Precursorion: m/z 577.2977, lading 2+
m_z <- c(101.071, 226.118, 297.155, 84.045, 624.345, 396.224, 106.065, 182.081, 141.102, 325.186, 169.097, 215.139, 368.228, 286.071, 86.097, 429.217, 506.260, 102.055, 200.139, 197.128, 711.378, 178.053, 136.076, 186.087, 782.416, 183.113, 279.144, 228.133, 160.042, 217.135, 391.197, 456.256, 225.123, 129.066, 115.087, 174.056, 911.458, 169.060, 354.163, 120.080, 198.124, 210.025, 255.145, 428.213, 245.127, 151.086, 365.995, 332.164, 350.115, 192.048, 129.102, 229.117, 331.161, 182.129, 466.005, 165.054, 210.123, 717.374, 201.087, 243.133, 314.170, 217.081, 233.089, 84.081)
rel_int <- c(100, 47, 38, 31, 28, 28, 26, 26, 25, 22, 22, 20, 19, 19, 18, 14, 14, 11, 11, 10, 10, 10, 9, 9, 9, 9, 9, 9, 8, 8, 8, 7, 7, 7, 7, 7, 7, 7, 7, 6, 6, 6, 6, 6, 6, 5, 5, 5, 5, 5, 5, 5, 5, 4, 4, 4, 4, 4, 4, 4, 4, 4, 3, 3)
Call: EIEASPAPSPR
Reliability: 99%
Alternative assignments: none
Molecular formula: C49H80N14O18
Matched intensity: 21%
Bond coverage: 5 of 10
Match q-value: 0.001
Protein match: DUF1542 domain-containing protein (MSMEG_4681, A0R1A4)
Residues: 143-153
Protein's organism: Mycolicibacterium smegmatis
Annotated peaks:
mz,ion
84.045,imm(E-H2O)
86.097,imm(L/I)
102.055,a1+
215.139,a2+
225.123,b2-H2O+
243.133,b2+
255.145,y2-NH3+
354.163,b3-H2O+
456.256,y4+
624.345,y6+
711.378,y7+
782.416,y8+
911.458,y9+

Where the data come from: organism=Mycolicibacterium smegmatis MC2 155. Sample details: strain: MC2155; treatment: anti-FLAG co-immunoprecipitation. The protease here was trypsin. Analysis was carried out on Q Exactive.